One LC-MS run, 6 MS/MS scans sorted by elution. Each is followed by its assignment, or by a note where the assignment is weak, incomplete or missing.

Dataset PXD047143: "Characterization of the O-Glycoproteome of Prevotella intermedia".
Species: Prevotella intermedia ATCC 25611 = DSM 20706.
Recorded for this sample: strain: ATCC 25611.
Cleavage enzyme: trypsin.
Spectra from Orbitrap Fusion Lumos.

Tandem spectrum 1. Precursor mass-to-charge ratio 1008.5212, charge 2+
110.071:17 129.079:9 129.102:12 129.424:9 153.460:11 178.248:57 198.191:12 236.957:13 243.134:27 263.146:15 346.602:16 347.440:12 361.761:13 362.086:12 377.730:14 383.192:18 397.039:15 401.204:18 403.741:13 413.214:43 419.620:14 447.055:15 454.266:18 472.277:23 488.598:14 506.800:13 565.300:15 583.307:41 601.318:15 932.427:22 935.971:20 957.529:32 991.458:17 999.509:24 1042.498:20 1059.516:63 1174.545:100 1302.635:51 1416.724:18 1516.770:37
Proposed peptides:
#1 IEGTVTIKN[Deamidated]KGNEAFHEK, probability 90%
PTMs: deamidation on N9
Molecular formula: C88H142N24O30
Backbone bonds with an ion: 8 of 17
Annotation: 110.071 imm(H) | 129.102 y1-H2O | 243.134 b2 | 383.192 b4-H2O | 401.204 b4 | 413.214 y3 | 583.307 b6-H2O | 601.318 b6 | 957.529 b9 | 999.509 parent-H2O^2 | 1042.498 y9-NH3 | 1059.516 y9 | 1174.545 y10 | 1302.635 y11 | 1516.770 y13

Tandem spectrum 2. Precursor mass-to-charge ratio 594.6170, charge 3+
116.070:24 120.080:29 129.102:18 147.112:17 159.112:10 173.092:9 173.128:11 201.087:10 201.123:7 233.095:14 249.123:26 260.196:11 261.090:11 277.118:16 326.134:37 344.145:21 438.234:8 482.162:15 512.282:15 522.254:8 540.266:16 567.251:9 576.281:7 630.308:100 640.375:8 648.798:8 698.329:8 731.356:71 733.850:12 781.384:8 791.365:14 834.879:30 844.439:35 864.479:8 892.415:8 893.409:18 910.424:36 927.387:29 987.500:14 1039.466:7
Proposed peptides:
#1 ISDAVDDFC[Trioxidation]KKHDIK, probability 85%
#2 other, probability 15%
PTMs: trioxidation on C9
Molecular formula: C75H120N20O28S
Backbone bonds with an ion: 9 of 14
Organism: Prevotella intermedia
Annotation: 120.080 imm(F) | 129.102 y1-H2O | 147.112 y1 | 173.128 a2 | 201.123 b2 | 260.196 y2 | 512.282 y4 | 640.375 y5 | 648.798 y10^2 | 698.329 y11^2 | 733.850 y12^2 | 791.365 y13^2 | 834.879 y14^2

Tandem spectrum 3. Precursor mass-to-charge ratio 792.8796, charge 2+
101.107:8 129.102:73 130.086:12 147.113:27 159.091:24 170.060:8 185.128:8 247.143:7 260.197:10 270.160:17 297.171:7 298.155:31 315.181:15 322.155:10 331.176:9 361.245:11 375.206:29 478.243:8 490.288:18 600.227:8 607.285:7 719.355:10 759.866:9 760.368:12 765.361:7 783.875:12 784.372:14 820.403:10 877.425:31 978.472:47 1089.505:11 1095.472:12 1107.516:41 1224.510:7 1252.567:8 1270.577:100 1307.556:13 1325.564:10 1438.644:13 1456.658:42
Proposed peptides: not identified

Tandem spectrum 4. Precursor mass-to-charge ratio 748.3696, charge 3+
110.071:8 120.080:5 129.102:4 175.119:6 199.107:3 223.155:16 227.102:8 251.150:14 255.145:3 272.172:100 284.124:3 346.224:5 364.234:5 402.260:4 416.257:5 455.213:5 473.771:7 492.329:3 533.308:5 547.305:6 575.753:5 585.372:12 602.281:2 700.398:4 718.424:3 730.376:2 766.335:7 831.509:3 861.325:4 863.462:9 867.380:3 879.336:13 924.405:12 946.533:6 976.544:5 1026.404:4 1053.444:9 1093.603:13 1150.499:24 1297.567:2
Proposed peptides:
#1 HIIKPEIDFPEGTSEYDPR, probability 99%
PTMs: none
Molecular formula: C101H151N25O33
Backbone bonds with an ion: 13 of 18
Annotation: 110.071 imm(H) | 120.080 imm(F) | 175.119 y1 | 199.107 PE-CO internal | 223.155 a2 | 227.102 PE internal | 251.150 b2 | 255.145 y2-NH3 | 272.172 y2 | 284.124 PEG internal | 346.224 b3-H2O | 364.234 b3 | 416.257 b7^2 | 455.213 PEID internal | 473.771 b8^2 | 492.329 b4 | 547.305 b9^2 | 575.753 y10^2 | 602.281 PEIDF internal | 718.424 b6 | 730.376 b13-H2O^2 | 766.335 y6 | 831.509 b7 | 867.380 y7 | 924.405 y8 | 946.533 b8 | 1053.444 y9 | 1093.603 b9 | 1150.499 y10 | 1297.567 y11

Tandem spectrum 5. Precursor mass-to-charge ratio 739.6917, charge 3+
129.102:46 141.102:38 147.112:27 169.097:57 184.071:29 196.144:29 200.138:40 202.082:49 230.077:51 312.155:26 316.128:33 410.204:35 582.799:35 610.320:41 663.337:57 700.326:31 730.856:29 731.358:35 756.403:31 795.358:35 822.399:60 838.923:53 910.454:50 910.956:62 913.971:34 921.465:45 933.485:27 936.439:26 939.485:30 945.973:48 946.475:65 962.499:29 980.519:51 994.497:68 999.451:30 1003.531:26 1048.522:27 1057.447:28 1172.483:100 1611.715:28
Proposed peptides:
#1 NDPAE[Methyl]TTGLAHYLEHIM[Oxidation]FK, probability 40%
#2 other, probability 60%
Annotation: 129.102 y1-H2O | 147.112 y1 | 202.082 a2 | 230.077 b2 | 312.155 PAE[Methyl] internal | 663.337 y17^3 | 756.403 y6-CH4SO | 838.923 y14^2 | 910.454 y15^2 | 910.956 y15^2+i | 913.971 y16-CH4SO^2 | 933.485 y7 | 945.973 y16^2 | 946.475 y16^2+i | 962.499 y17-CH4SO^2 | 994.497 y17^2

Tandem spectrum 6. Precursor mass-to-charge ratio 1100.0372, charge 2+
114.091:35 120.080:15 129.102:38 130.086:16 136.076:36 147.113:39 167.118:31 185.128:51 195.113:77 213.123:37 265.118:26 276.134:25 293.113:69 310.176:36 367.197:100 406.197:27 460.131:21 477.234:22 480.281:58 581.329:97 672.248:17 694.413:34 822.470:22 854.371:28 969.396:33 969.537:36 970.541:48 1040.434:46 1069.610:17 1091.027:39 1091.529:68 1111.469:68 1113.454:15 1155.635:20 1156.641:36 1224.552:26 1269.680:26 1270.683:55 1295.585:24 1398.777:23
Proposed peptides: no reliable match